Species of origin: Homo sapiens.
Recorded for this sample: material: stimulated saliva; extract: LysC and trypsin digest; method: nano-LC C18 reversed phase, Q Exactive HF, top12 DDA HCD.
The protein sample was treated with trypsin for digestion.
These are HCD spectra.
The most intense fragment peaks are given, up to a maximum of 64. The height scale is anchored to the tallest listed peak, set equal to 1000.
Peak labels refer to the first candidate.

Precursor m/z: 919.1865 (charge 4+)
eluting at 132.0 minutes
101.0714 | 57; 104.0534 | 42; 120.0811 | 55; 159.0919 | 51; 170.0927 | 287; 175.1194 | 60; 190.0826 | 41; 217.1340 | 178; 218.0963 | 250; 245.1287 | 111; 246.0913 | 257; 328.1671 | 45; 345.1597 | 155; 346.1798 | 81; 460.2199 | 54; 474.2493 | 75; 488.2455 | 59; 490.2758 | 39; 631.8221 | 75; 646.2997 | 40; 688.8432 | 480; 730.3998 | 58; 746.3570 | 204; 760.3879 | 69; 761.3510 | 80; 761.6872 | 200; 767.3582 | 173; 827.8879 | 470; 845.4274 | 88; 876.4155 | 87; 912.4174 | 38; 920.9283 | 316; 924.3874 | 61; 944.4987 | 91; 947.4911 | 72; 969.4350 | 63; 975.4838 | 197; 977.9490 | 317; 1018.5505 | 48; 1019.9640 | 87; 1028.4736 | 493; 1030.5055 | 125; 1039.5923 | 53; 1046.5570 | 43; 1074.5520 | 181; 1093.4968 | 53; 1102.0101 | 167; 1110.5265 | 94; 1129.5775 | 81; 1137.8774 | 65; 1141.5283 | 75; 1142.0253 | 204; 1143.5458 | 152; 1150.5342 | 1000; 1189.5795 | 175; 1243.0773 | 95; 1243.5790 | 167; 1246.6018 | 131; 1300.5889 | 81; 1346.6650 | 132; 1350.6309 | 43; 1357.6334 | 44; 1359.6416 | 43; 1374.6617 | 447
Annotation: 175.1194: y1 +R, 346.1798: y3 +GN, 631.8221: y12(2+), 688.8432: y13(2+) +N, 746.3570: y14(2+) +D, 827.8879: y15(2+) +Y, 920.9283: y16(2+) +W, 977.9490: y17(2+) +N, 1028.4736: y18(2+) +T, 1102.0101: y19(2+) +F, 1150.5342: y20(2+) +P, 767.3582: y20(3+), 1243.0773: y22(2+) +GQ, 1300.5889: y23(2+) +D, 1110.5265: y29(3+), 1143.5458: y30(3+) +V, 246.0913: b2 +NM, 345.1597: b3 +V, 876.4155: b7, 975.4838: b8 +V, 488.2455: b8(2+), 1074.5520: b9 +V, 1189.5795: b10 +D, 1246.6018: b11 +G, 1374.6617: b12 +Q, 760.3879: y7-NH3, 1359.6416: y13-NH3, 912.4174: y16-NH3(2+), 969.4350: y17-NH3(2+), 1019.9640: y18-NH3(2+), 1093.4968: y19-NH3(2+), 1141.5283: y20-H2O(2+), 1142.0253: y20-NH3(2+), 1357.6334: b12-NH3, 218.0963: a2, 947.4911: a8, 1046.5570: a9, 1346.6650: a12, 217.1340: internal PF-CO, 245.1287: internal PF, 460.2199: internal PFTN, 646.2997: internal PFTNW, 101.0714: immonium Q, 104.0534: immonium M, 120.0811: immonium F, 159.0919: immonium W, 1243.5790: y22(2+) 13C
Sequence: NMVNFRNVVDGQPFTNWYDNGSNQVAFGRGNR
Estimated probability: 0.99
Competing matches: none in contention
Mods: none
Monoisotopic mass: 3672.7029 Da
Matched intensity: 84%
Precursor neutral mass: 3672.717 Da
Residues whose order the peaks leave open: N1-M2, N4-N7, G21-R29, G30-N31